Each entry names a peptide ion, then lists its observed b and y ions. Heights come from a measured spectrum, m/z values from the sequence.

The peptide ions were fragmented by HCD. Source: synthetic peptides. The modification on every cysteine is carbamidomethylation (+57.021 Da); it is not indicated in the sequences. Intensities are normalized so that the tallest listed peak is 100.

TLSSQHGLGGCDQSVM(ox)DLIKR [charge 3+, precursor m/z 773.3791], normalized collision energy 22
175.119	24	y1
215.139	50	b2
302.171	10	b3
303.214	12	y2
416.298	11	y3
489.276	12	y8(2+)
517.262	12	b5
529.382	17	y4
553.305	51	y9(2+)
610.819	14	y10(2+)
654.321	28	b6
671.296	16	b13(2+)
714.812	13	b14(2+)
719.345	17	y12(2+)
747.856	61	y13(2+)
764.346	89	b15(2+)
791.444	47	y6
804.398	26	y14(2+)
824.426	25	b8
832.908	85	y15(2+)
901.438	84	y16(2+)
1008.983	29	y18(2+)
1052.499	100	y19(2+)
1213.527	22	b12

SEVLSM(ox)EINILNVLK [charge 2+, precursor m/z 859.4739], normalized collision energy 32
147.113	10	y1
217.082	100	b2
260.197	19	y2
316.150	88	b3
359.265	9	y3
429.234	10	b4
473.308	30	y4
516.266	4	b5
586.392	28	y5
601.844	5	y10(2+)
645.360	3	y11(2+)
663.302	2	b6
699.476	10	y6
701.902	3	y12(2+)
751.437	2	y13(2+)
792.344	5	b7
813.519	36	y7
905.428	2	b8
926.603	25	y8
1019.471	2	b9
1055.646	27	y9
1132.555	5	b10
1202.681	16	y10
1245.640	1	b11
1289.713	47	y11
1402.797	14	y12
1458.751	1	b13
1501.866	2	y13

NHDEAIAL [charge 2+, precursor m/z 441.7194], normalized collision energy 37
132.102	82	y1
203.139	38	y2
248.593	1	b4(2+)
252.109	77	b2
367.136	31	b3
496.179	73	b4
567.216	100	b5
680.300	11	b6
751.337	1	b7

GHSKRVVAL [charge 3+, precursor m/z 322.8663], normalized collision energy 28
132.102	69	y1
195.088	100	b2
203.139	12	y2
283.662	13	b5(2+)
333.196	25	b6(2+)
382.730	39	b7(2+)
418.248	46	b8(2+)
566.316	8	b5

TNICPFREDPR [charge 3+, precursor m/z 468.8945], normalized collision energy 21
175.119	1	y1
216.098	33	b2
272.172	100	y2
329.182	14	b3
336.675	1	y5(2+)
410.209	1	y6(2+)
445.221	1	b7(2+)
458.735	25	y7(2+)
489.213	3	b4
516.241	1	y4
538.751	24	y8(2+)
567.256	15	b9(2+)
595.293	53	y9(2+)
652.314	11	y10(2+)
733.334	1	b6

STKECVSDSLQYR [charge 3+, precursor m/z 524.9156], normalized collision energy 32
175.119	32	y1
189.087	23	b2
233.624	4	y3(2+)
290.166	6	y4(2+)
303.631	14	b5(2+)
338.182	35	y2
396.681	15	b7(2+)
446.225	12	b4
466.241	100	y3
579.325	52	y4
606.255	54	b5
666.357	81	y5
692.830	22	y11(2+)
705.324	28	b6
743.354	8	y12(2+)
781.384	66	y6
792.356	7	b7
868.416	69	y7
907.383	5	b8
994.415	5	b9

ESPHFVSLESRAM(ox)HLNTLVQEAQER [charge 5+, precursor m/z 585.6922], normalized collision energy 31
175.119	27	y1
217.082	4	b2
252.132	5	y4(2+)
304.162	30	y2
380.683	6	y6(2+)
432.220	91	y3
451.194	4	b4
503.257	100	y4
542.256	4	b14(3+)
579.951	27	b15(3+)
617.965	29	b16(3+)
632.300	85	y5
635.315	5	b11(2+)
651.648	62	b17(3+)
689.342	25	b18(3+)
714.364	5	y18(3+)
719.376	9	y12(2+)
722.365	16	b19(3+)
744.351	17	b13(2+)
760.358	41	y6
812.880	7	b14(2+)
859.427	12	y7
869.422	6	b15(2+)

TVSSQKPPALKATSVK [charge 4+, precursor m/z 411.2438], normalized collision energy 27
147.113	15	y1
201.123	22	b2
246.181	2	y2
288.155	1	b3
317.200	3	y6(2+)
333.213	1	y3
337.878	2	y10(3+)
373.742	1	y7(2+)
375.187	1	b4
423.263	2	y12(3+)
434.261	4	y4
452.273	9	y13(3+)
457.787	8	y9(2+)
481.284	100	y14(3+)
503.246	1	b5
505.298	12	y5
506.314	35	y10(2+)
514.307	14	y15(3+)
570.361	8	y11(2+)
631.341	1	b6
633.393	11	y6
634.390	6	y12(2+)
677.906	4	y13(2+)
721.422	2	y14(2+)
746.477	2	y7
817.514	1	y8
914.567	2	y9
1011.620	4	y10

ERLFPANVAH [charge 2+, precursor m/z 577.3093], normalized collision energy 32
156.077	100	y1
227.114	31	y2
286.151	3	b2
322.182	2	b5(2+)
326.182	4	y3
357.700	1	b6(2+)
399.235	2	b3
414.722	9	b7(2+)
440.225	1	y4
464.256	3	b8(2+)
511.262	1	y5
512.788	4	y9(2+)
546.303	11	b4
608.315	7	y6
643.356	1	b5
714.393	9	b6
755.383	2	y7
828.436	46	b7
868.468	2	y8
927.505	22	b8
998.542	61	b9

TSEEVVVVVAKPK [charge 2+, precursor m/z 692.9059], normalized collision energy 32
147.113	4	y1
189.087	34	b2
244.166	49	y2
318.130	18	b3
370.755	1	y7(2+)
372.261	26	y3
420.289	2	y8(2+)
443.298	24	y4
447.172	67	b4
469.823	3	y9(2+)
534.345	2	y10(2+)
542.366	39	y5
546.241	44	b5
598.866	12	y11(2+)
641.434	58	y6
645.309	26	b6
740.503	84	y7
744.377	14	b7
839.571	100	y8
843.446	7	b8
938.640	37	y9
942.514	2	b9
1013.551	1	b10
1067.682	22	y10
1141.646	1	b11
1196.725	13	y11
1283.757	2	y12